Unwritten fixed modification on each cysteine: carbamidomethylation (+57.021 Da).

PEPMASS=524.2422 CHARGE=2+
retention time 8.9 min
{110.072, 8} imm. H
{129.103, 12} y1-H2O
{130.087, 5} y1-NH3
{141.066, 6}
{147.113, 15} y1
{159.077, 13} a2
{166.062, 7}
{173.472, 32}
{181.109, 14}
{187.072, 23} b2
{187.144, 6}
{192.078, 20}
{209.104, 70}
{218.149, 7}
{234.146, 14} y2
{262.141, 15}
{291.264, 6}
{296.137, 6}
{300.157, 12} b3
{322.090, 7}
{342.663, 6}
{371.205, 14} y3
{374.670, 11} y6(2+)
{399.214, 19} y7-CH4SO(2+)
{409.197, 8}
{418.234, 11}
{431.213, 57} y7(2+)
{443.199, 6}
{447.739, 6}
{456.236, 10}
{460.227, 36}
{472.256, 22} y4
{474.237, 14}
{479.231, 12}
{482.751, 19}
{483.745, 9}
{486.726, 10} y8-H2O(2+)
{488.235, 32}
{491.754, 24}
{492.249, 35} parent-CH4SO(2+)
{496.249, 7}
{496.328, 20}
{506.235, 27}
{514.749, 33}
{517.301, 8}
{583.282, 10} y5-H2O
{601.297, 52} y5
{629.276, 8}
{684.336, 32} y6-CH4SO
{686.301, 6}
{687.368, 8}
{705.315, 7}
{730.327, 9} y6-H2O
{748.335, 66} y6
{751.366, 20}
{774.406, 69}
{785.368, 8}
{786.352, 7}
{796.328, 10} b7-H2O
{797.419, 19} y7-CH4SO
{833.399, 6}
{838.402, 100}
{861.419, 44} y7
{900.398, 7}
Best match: GELM(+15.99)ETHSK
Chance of being right: 0.99
Not ruled out: none close
PTMs: oxidation on M4 | Formula: C42H70N12O17S | Bonds covered: 7 of 8 | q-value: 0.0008 | Source protein: Elongation factor 3 (tef3, B6K119) | Residues: 851-859 | Order taken from the database: G1-E2
Likely also present: AHSSM(+15.99)VGVDK [z=2] - 209.104 (b2), 262.141 (y2), 296.137 (b3), 418.234 (y4), 517.301 (y5), 629.276 (b6), 686.301 (b7), 751.366 (y7), 785.368 (b8), 838.402 (y8), 900.398 (b9)

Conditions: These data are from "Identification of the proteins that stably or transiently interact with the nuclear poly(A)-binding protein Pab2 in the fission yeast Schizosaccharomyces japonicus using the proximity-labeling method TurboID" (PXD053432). Sample: Schizosaccharomyces japonicus. Sample conditions: material: vegetative cells; genotype: parental strain (untagged); treatment: no bait (parental control); extract: streptavidin enrichment of biotinylated proteins. Digestion protease: trypsin. Data were collected with HCD fragmentation on Orbitrap Fusion.